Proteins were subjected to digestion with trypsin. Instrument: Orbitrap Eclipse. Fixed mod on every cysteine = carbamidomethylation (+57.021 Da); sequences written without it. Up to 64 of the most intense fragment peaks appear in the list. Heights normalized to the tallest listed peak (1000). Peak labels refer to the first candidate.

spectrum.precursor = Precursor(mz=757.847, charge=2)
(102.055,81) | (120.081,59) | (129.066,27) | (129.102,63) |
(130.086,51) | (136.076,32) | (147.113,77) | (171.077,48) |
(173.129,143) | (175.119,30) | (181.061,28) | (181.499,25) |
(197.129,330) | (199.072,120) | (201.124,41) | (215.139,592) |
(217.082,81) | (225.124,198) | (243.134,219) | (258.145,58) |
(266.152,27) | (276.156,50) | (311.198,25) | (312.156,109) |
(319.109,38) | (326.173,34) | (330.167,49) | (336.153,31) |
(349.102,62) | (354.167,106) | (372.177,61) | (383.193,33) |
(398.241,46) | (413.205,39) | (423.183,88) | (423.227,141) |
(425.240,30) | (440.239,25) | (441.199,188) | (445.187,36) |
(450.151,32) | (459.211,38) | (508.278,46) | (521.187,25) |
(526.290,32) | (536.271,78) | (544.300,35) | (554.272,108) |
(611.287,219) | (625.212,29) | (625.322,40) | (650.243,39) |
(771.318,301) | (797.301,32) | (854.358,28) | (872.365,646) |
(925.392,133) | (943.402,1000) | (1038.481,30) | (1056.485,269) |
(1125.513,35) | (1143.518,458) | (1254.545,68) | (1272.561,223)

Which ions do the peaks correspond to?
y1 at 147.113 | y2 at 276.156 | y3 at 423.227 | y5 at 611.287 | y6 at 771.318 | y7 at 872.365 | y8 at 943.402 | y9 at 1056.485 | y10 at 1143.518 | y11 at 1272.561 | b2 at 243.134 | b3 at 372.177 | b4 at 459.211 | y1-H2O at 129.102 | y1-NH3 at 130.086 | y2-H2O at 258.145 | y7-H2O at 854.358 | y8-H2O at 925.392 | y9-H2O at 1038.481 | y10-H2O at 1125.513 | y11-H2O at 1254.545 | b2-H2O at 225.124 | b3-H2O at 354.167 | b4-H2O at 441.199 | b6-H2O at 625.322 | a1 at 102.055 | a2 at 215.139 | SL-CO internal at 173.129 | ES-H2O internal at 199.072 | SL internal at 201.124 | ES internal at 217.082 | LES-H2O internal at 312.156 | TCG internal at 319.109 | LES internal at 330.167 | CGM internal at 349.102 | TCGM internal at 450.151 | immonium F at 120.081

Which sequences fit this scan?
ELESLATCGMFEK
Reliability: high, 99%

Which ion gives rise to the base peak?
Peak m/z 943.402 -> y8: the last 8 residues (ATCGMFEK), charge 1+.

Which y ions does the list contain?
y1, y2, y3, y5, y6, y7, y8, y9, y10 and y11.